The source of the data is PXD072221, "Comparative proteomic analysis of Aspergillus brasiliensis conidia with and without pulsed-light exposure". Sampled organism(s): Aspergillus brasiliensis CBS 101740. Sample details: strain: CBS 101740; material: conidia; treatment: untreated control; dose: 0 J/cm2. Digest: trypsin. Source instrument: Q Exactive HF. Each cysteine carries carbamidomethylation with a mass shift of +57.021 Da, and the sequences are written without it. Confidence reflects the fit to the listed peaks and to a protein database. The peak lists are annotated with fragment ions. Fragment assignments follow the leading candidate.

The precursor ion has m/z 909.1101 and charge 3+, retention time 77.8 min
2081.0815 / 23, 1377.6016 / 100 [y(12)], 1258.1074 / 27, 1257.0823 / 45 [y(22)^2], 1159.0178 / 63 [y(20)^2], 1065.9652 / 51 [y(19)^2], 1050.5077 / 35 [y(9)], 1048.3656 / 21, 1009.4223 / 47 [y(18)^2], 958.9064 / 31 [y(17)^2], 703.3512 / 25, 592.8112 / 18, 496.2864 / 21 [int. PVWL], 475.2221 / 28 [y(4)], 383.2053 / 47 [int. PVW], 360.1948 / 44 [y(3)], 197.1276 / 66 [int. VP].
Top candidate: IVPVWLTGESEHPDDTVFLDDQGR (90%)
PTMs: none
Chemical formula: C121H181N31O41
Precursor error: +2.0 ppm
Matched intensity: 84%
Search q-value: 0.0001
Protein: Uncharacterized protein (ASPBRDRAFT_113156, A0A1L9V3G8)
Position in protein: 228-251
Measured neutral mass: 2724.308 Da